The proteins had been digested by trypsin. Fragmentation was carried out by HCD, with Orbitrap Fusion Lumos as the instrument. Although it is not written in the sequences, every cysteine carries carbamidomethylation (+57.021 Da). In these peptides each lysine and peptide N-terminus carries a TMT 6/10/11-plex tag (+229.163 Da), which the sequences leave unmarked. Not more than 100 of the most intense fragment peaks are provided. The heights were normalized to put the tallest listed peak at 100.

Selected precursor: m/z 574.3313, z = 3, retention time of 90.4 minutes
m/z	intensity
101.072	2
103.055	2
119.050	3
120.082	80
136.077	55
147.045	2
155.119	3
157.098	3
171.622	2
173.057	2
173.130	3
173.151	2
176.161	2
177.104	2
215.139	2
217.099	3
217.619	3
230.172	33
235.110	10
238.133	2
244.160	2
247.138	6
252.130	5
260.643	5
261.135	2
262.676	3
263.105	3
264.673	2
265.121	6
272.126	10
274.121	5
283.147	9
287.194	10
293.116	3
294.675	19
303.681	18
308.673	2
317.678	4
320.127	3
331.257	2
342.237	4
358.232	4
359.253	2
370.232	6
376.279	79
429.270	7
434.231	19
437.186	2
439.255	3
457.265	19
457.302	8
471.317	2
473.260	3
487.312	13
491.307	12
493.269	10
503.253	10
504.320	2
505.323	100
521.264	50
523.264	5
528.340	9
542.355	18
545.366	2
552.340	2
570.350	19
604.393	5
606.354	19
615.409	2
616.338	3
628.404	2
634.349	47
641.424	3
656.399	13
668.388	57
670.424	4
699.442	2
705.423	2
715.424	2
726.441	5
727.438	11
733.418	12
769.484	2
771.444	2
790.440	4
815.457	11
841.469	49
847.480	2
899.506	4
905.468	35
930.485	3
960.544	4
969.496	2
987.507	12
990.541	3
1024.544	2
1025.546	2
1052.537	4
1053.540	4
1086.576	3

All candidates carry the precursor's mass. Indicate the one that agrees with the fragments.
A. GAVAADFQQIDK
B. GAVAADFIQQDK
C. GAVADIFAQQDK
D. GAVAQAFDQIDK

Option D.

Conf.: near certain, 99%
Annotation:
imm(Q) 101.072
imm(F) 120.082
cleaved tag 230.172
b1 287.194
b2 358.232
y1-NH3 359.253
y1 376.279
b3 457.302
y2 491.307
b4 528.340
y3 604.393
a5 628.404
b5 656.399
a6 699.442
y4-NH3 715.424
b6 727.438
y5 847.480